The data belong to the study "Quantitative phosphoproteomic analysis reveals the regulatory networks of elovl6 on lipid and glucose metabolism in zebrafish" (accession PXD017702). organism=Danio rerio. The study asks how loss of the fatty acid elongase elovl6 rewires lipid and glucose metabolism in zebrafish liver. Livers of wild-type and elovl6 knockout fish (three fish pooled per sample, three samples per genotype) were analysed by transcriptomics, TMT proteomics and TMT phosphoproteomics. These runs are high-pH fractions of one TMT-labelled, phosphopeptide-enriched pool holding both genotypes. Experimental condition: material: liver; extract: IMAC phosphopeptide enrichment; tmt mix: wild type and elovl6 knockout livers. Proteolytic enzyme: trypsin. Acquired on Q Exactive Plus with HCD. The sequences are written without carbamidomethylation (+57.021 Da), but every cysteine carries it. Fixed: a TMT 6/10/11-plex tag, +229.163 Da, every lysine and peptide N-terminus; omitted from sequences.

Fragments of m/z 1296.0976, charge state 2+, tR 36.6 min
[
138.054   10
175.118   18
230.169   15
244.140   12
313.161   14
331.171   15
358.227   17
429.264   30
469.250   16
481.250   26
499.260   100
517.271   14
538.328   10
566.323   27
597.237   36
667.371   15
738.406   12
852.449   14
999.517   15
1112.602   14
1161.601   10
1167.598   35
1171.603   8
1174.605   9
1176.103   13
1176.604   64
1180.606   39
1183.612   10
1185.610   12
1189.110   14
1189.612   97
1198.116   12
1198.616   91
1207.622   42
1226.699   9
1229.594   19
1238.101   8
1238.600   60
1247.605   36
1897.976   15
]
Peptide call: GAAHTANFLLNASGGTTT[+79.9663]PASS[+79.9663]R (prob. 0.70); alternatively GAAHTANFLLNASGGTTT[+79.9663]PAS[+79.9663]SR (prob. 0.10); alternatively GAAHTANFLLNAS[+79.9663]GGTTTPASS[+79.9663]R (prob. 0.10)
Positional isomers that this scan does not fully resolve.
Source protein: ATP-citrate synthase isoform X1 (aclya, A0AC58ILN4) | Taxon: Danio rerio | Neutral mass: 2590.181 Da
Labelled peaks (first sequence):
y1: 175.118
y5: 597.237
b2: 358.227
b3: 429.264
b4: 566.323
b5: 667.371
b6: 738.406
b7: 852.449
b8: 999.517
b9: 1112.602
y2-H3PO4: 244.140
y3-H3PO4: 331.171
y5-H3PO4: 499.260
a4: 538.328
intact tag: 230.169